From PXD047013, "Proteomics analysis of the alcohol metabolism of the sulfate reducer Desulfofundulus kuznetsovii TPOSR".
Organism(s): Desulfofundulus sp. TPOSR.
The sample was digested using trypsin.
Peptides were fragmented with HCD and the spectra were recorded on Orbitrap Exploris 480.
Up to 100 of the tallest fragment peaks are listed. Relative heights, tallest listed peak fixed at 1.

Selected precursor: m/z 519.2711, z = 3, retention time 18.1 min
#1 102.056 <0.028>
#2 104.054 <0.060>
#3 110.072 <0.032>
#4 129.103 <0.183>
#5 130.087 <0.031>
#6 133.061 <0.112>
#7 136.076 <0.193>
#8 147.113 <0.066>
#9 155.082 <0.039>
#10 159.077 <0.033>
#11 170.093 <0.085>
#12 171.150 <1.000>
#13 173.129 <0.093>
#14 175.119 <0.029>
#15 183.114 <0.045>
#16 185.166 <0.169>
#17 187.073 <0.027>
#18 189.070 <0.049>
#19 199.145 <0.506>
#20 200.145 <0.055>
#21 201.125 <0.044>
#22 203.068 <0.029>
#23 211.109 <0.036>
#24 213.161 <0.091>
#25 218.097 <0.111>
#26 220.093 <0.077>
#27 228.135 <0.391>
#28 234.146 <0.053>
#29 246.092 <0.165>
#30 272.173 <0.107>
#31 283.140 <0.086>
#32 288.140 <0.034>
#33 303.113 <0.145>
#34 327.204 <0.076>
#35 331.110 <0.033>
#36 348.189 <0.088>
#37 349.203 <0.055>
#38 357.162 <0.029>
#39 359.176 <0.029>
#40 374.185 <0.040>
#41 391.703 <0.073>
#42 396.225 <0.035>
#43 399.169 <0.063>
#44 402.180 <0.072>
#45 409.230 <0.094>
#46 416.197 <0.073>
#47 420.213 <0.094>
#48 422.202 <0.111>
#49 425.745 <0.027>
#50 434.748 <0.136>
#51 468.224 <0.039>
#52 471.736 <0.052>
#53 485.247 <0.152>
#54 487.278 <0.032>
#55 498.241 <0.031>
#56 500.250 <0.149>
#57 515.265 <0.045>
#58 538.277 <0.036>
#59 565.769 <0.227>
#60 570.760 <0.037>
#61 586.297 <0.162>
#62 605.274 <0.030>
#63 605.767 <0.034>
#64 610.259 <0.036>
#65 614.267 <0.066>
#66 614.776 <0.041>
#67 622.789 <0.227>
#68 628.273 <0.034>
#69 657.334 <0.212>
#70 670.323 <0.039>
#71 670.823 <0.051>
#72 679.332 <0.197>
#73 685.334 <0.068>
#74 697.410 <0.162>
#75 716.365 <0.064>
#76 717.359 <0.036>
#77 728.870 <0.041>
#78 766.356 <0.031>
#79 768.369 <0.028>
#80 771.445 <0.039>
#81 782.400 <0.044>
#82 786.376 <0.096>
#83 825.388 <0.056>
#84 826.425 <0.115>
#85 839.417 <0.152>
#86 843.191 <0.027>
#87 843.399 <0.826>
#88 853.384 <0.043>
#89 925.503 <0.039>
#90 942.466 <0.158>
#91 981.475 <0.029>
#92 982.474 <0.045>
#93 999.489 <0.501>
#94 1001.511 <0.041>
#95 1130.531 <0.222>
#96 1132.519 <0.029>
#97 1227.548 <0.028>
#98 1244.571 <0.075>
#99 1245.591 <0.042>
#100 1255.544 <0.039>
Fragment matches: 147.113: y1 +K; 234.146: y2 +S; 348.189: y3 +N; 485.247: y4 +H; 586.297: y5 +T; 657.334: y6 +A; 786.376: y7 +E; 843.399: y8 +G; 422.202: y8++; 942.466: y9 +V; 471.736: y9++; 999.489: y10 +G; 500.250: y10++; 1130.531: y11 +M; 565.769: y11++; 1244.571: y12 +N; 622.789: y12++; 679.332: y13++ +I; 728.870: y14++ +V; 199.145: b2 +VV; 129.103: y1-H2O; 130.087: y1-NH3; 468.224: y4-NH3; 768.369: y7-H2O; 825.388: y8-H2O; 981.475: y10-H2O; 1227.548: y12-NH3; 670.323: y13-H2O++; 670.823: y13-NH3++; 171.150: a2; 159.077: internal GE-CO; 185.166: internal VI-CO; 187.073: internal GE; 189.070: internal MG; 213.161: internal VI; 218.097: internal NM-CO; 228.135: internal IN; 246.092: internal NM; 288.140: internal MGV; 303.113: internal NMG; 327.204: internal VIN; 359.176: internal INM; 402.180: internal NMGV; 416.197: internal INMG; 102.056: imm(E); 104.054: imm(M); 110.072: imm(H)
Peptide call: VVINMGVGEATHNSK - high
Modifications: none | Elemental formula: C65H110N20O22S | Theoretical neutral mass: 1554.7824 Da | Mass error: +5.8 ppm | Share of listed intensity explained: 70% | Cleavages seen: 14 of 14 | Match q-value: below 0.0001 | Residues the ladder does not order: none
Likely also present: SLGPFEPHR (2+, m/z 520.27): 175.119: y1; 201.125: b2; 409.230: y3; 538.277: y4; 782.400: y6; 839.417: y7